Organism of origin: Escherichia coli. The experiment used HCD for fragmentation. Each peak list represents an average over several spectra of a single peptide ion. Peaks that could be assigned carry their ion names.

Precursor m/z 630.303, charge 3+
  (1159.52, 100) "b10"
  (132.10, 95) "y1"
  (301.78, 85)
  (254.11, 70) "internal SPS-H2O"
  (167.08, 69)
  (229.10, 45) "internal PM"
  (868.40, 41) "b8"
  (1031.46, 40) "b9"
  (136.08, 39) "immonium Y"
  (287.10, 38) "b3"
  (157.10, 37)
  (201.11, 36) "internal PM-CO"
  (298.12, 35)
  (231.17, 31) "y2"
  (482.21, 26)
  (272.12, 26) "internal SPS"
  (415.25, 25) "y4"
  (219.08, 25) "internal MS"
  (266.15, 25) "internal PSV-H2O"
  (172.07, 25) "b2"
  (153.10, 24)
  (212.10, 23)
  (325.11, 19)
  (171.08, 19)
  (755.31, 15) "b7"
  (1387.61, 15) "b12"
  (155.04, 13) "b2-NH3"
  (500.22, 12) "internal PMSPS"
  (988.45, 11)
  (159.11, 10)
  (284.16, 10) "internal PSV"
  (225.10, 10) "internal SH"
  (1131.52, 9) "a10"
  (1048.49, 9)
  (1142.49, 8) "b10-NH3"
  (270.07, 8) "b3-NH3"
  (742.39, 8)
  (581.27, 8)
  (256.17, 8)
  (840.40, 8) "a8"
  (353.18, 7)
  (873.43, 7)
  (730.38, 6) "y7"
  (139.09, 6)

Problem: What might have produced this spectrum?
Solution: GNDMISHLYQPMSPSVL
Estimated probability: 0.99